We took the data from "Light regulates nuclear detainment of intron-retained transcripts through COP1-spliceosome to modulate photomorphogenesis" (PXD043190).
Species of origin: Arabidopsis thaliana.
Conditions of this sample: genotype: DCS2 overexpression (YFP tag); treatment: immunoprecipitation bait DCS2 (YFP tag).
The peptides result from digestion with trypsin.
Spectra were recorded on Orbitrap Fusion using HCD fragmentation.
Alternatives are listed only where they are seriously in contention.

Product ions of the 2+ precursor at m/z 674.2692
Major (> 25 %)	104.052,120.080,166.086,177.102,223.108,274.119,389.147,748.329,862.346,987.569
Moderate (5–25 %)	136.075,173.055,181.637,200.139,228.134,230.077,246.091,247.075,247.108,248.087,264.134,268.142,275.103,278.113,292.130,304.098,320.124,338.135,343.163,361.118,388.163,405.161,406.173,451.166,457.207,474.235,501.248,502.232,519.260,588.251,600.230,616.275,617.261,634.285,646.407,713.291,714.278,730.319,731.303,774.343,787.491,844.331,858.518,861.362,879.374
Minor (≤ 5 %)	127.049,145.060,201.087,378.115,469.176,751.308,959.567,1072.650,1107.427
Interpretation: QYNLDNMMDGF
Certainty: near certain
Calculated monoisotopic mass: 1346.5271 Da; Cleavages seen: 9 of 10; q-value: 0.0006; Specificity: one end was not made by the enzyme
Peaks accounted for:
m/z 166.086: y1 +F
m/z 223.108: y2 +G
m/z 338.135: y3 +D
m/z 469.176: y4 +M
m/z 292.130: b2 +QY
m/z 406.173: b3 +N
m/z 519.260: b4 +L
m/z 634.285: b5 +D
m/z 748.329: b6 +N
m/z 879.374: b7 +M
m/z 320.124: y3-H2O
m/z 451.166: y4-H2O
m/z 274.119: b2-H2O
m/z 275.103: b2-NH3
m/z 388.163: b3-H2O
m/z 389.147: b3-NH3
m/z 501.248: b4-H2O
m/z 502.232: b4-NH3
m/z 616.275: b5-H2O
m/z 617.261: b5-NH3
m/z 730.319: b6-H2O
m/z 731.303: b6-NH3
m/z 861.362: b7-H2O
m/z 862.346: b7-NH3
m/z 1107.427: b9-H2O
m/z 264.134: a2
m/z 145.060: internal-DG-CO
m/z 173.055: internal-DG
m/z 200.139: internal-NL-CO
m/z 228.134: internal-NL
m/z 230.077: internal-DN
m/z 246.091: internal-NM
m/z 247.075: internal-MD
m/z 278.113: internal-YN
m/z 304.098: internal-MDG
m/z 343.163: internal-NLD
m/z 361.118: internal-DNM
m/z 378.115: internal-MMD
m/z 457.207: internal-NLDN
m/z 104.052: Imm-M
m/z 120.080: Imm-F
m/z 136.075: Imm-Y